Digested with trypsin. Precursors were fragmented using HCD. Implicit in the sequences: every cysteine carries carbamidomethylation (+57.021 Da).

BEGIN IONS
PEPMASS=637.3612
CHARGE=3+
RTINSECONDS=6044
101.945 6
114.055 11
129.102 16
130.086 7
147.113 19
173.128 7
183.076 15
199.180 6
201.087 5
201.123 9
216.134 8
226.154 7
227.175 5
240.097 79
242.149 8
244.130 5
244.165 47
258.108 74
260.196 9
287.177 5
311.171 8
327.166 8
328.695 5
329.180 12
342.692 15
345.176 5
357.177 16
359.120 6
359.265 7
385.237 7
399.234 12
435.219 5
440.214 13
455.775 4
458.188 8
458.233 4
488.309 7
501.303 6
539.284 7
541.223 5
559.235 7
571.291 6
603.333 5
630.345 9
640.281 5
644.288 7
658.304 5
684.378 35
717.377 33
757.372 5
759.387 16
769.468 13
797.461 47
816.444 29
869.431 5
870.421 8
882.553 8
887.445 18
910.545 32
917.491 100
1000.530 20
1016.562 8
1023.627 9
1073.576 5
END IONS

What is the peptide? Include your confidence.
IARNTQIIIQEESGIPK
Probability: 99%
Alternative assignments: -

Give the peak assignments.
129.102 → y1-H2O
130.086 → y1-NH3
147.113 → y1
226.154 → y2-H2O
242.149 → y5-H2O++
244.165 → y2
342.692 → b6++
399.234 → b7++
435.219 → y8-H2O++
455.775 → b8++
501.303 → y5
630.345 → y6
684.378 → b6
759.387 → y7
769.468 → a7
797.461 → b7
869.431 → y8-H2O
870.421 → y8-NH3
882.553 → a8
887.445 → y8
910.545 → b8
1000.530 → y9
1023.627 → b9

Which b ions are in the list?
b6, b7, b8 and b9.

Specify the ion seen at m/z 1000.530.
Ion y9 is the peak at m/z 1000.530: the last 9 residues (IQEESGIPK), charge 1+.

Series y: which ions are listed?
y1, y2, y5, y6, y7, y8 and y9.

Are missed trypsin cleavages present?
1 altogether: after R3.